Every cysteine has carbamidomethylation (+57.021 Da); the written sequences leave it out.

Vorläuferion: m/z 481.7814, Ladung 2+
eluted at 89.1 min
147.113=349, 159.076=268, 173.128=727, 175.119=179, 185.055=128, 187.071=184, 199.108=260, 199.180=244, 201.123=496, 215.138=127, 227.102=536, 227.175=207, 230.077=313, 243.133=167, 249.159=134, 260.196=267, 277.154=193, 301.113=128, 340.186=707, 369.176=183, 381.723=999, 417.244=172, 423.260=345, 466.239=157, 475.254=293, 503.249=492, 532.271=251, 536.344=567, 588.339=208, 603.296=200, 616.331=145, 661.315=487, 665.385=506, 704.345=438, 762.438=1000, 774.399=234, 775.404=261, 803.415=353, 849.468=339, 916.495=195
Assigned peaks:
147.113: y1
260.196: y2
423.260: y3
536.344: y4
665.385: y5
762.438: y6
381.723: y6^2+
849.468: y7
201.123: b2
173.128: a2
199.108: int PE-CO
215.138: int EL-CO
227.102: int PE
243.133: int EL
249.159: int LY-CO
277.154: int LY
340.186: int PEL
503.249: int PELY
616.331: int PELYL
Likeliest peptide: ISPELYLK (confidence 99%)
Mods: none | Explained intensity: 62% | Bond coverage: 7 of 7 | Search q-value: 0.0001 | Protein: Lysine--tRNA ligase (lysS, A0A150WCT3) | Position in protein: 228-235 | Taxon: Bdellovibrio bacteriovorus | Stretches of unproven order: none
Likely interfering peptide: DALEDLER (2+), giving y1 175.119, b2 187.071, y3 417.244, y4 532.271, y5 661.315, y6 774.399

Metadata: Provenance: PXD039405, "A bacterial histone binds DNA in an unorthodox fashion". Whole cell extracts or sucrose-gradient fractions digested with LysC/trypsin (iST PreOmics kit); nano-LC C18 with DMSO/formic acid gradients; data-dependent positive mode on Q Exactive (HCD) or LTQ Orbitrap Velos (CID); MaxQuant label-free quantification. Sample details: organism: Bdellovibrio bacteriovorus; material: cells; extract: whole cell extract; method: Q Exactive, HCD, 120 min gradient. Digestion was done with trypsin. Ion dissociation was performed by HCD.